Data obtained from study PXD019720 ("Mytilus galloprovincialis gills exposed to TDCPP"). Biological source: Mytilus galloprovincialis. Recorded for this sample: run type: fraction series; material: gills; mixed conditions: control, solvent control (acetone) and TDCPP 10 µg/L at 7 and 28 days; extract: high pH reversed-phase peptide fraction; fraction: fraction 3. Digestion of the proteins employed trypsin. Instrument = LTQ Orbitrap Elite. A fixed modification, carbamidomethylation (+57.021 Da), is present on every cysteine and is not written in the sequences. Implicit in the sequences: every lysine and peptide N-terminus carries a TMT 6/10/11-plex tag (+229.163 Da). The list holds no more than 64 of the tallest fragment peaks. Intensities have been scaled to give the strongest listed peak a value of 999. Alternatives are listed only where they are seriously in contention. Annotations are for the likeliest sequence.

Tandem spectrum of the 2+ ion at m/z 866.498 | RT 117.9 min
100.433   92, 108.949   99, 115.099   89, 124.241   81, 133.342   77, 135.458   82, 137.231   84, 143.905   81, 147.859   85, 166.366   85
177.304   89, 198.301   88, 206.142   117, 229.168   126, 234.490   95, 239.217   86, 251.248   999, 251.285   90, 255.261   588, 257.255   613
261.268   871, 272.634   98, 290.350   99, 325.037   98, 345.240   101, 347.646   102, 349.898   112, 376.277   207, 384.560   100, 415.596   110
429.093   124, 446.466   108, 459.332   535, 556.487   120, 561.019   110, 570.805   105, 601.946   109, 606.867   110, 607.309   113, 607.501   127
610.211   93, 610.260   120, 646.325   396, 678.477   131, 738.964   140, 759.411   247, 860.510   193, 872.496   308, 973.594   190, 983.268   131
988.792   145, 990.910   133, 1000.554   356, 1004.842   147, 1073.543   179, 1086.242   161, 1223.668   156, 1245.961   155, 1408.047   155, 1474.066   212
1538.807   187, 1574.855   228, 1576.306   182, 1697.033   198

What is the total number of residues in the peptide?
Length: 11 residues.

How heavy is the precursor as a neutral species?
Applying (m/z − 1.00728) × 2 yields 1730.981 Da.

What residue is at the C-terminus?
Lysine, written K.

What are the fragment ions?
376.277 y1; 860.510 y5; 973.594 y6; 646.325 b4; 759.411 b5; 872.496 b6; 1000.554 b7

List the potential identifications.
ASEEILQVEQK
Match confidence: high
Alternative assignments: n/a

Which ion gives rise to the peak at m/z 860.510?
m/z 860.510 is y5: the last 5 residues (QVEQK), charge 1+.

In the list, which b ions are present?
b4, b5, b6 and b7.

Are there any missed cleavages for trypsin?
No.

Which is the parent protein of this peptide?
Template-activating factor I (MGAL_10B050557, A0A8B6DC85), residues 57 to 67.